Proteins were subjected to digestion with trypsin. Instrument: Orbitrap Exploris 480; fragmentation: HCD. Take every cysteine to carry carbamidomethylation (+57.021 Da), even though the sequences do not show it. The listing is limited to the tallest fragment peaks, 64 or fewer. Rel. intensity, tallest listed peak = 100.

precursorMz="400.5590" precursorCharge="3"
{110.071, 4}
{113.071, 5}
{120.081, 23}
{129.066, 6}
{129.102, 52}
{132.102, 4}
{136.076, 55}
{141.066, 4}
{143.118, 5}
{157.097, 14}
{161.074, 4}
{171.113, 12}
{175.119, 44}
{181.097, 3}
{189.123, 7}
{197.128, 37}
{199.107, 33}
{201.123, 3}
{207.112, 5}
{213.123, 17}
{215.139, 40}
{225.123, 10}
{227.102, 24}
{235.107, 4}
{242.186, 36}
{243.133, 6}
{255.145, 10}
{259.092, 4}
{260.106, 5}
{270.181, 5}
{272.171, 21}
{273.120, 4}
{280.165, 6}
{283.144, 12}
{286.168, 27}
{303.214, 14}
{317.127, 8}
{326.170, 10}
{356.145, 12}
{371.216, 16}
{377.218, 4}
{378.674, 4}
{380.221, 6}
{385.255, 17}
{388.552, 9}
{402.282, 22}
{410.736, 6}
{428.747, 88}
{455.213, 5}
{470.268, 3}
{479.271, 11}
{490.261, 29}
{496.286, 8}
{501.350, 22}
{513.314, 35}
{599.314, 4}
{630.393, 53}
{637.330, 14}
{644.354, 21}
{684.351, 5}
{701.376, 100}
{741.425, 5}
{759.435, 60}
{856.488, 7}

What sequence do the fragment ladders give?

Precursor: m/z 400.5590; charge: 3+; neutral mass: 1198.655 Da.

y-ion series, C-terminus onward, starting at 19.018 (water plus a proton):
y1 175.119: +156.101 = R
y2 303.214: +128.095 = K
y3 402.282: +99.068 = V
y4 501.350: +99.068 = V
y5 630.393: +129.043 = E
y6 759.435: +129.042 = E
y7 856.488: +97.053 = P
Whole peptide (MH+) minus the last y ion: 343.17 = an unread stretch

That gives [343.17 Da]PEEVVKR; these steps do not settle the rest.

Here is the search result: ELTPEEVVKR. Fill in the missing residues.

ELT accounts for the 343.17 gap (calc. 343.174).
Calculated mass 1198.656 Da; observed 1198.655 Da.

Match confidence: confident
Matched peaks: y1 (175.119), a2 (215.139), b2-H2O (225.123), b2 (243.133), y7^3 (286.168), y2 (303.214), b3-H2O (326.170), PEE internal (356.145), y6-H2O^2 (371.216), y6^2 (380.221), y3-NH3 (385.255), y3 (402.282), y7^2 (428.747), PEEV internal (455.213), y8-H2O^2 (470.268), y8^2 (479.271), y4 (501.350), y5 (630.393), y6-H2O (741.425), y6 (759.435), y7 (856.488)